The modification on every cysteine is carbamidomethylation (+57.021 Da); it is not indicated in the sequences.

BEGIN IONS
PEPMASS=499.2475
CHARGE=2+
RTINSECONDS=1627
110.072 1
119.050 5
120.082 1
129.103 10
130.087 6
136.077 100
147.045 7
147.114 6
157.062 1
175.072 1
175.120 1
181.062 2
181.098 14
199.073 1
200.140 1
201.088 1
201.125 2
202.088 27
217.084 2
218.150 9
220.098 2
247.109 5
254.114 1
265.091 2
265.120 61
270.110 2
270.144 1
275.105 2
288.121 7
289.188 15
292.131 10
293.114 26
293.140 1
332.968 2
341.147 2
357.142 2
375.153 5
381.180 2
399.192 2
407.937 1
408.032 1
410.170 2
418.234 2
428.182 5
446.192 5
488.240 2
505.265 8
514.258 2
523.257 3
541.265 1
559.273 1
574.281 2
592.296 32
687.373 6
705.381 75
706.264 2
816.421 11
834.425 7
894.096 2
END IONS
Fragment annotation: y1 +K 147.114 | y2 +A 218.150 | y3 +A 289.188 | y4 +E 418.234 | y5 +S 505.265 | y6 +S 592.296 | y7 +L 705.381 | y8 +Q[+0.9840] 834.425 | b2 +YQ[+0.9840] 293.114 | y1-H2O 129.103 | y1-NH3 130.087 | y2-H2O 200.140 | y2-NH3 201.125 | y5-NH3 488.240 | y6-H2O 574.281 | y7-H2O 687.373 | y8-H2O 816.421 | b2-H2O 275.105 | a2 265.120 | internal SS-H2O 157.062 | internal SS 175.072 | internal SE-H2O 199.073 | internal EA 201.088 | internal SE 217.084 | internal SEA-H2O 270.110 | internal SEA 288.121 | internal SSEA 375.153 | imm Y 136.077
Putative IDs:
- YQ[+0.9840]LSSEAAK (99%)
Modifications: deamidation on Q2
Molecular formula: C43H68N10O17
Mass error: +4.1 ppm
Explained intensity: 78%
Taxon: Homo sapiens
Observed mass: 996.480 Da
Residues whose order the peaks leave open: none

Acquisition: The sample is from Homo sapiens. Digested with trypsin. Fragmentation: HCD.